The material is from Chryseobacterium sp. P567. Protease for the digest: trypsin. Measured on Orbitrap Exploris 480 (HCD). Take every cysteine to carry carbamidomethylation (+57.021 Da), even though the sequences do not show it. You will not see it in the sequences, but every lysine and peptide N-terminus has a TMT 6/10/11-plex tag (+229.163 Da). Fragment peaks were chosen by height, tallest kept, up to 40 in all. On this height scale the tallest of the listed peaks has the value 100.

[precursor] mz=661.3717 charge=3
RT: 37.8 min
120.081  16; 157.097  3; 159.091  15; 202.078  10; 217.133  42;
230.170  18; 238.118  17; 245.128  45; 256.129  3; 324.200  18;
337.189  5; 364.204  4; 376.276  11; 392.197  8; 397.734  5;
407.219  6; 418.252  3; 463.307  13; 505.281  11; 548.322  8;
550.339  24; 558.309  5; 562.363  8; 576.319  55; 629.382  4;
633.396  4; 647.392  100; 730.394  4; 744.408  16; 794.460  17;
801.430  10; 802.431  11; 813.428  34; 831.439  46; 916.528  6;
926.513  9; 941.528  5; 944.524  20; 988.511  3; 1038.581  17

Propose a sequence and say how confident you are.
* STSAPASIPFFPSSK, probability 0.99

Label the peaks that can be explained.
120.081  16 immonium F; 157.097  3 ?; 159.091  15 ?; 202.078  10 ?; 217.133  42 internal PF-CO;
230.170  18 intact tag; 238.118  17 internal SAP-H2O; 245.128  45 internal PF; 256.129  3 internal SAP; 324.200  18 y_4++;
337.189  5 ?; 364.204  4 ?; 376.276  11 y_1; 392.197  8 internal PFF; 397.734  5 y_5++;
407.219  6 ?; 418.252  3 b_2; 463.307  13 y_2; 505.281  11 b_3; 548.322  8 a_4;
550.339  24 y_3; 558.309  5 b_4-H2O; 562.363  8 ?; 576.319  55 b_4; 629.382  4 y_4-H2O;
633.396  4 ?; 647.392  100 y_4; 730.394  4 ?; 744.408  16 b_6; 794.460  17 y_5;
801.430  10 ?; 802.431  11 ?; 813.428  34 b_7-H2O; 831.439  46 b_7; 916.528  6 a_8;
926.513  9 b_8-H2O; 941.528  5 y_6; 944.524  20 b_8; 988.511  3 ?; 1038.581  17 y_7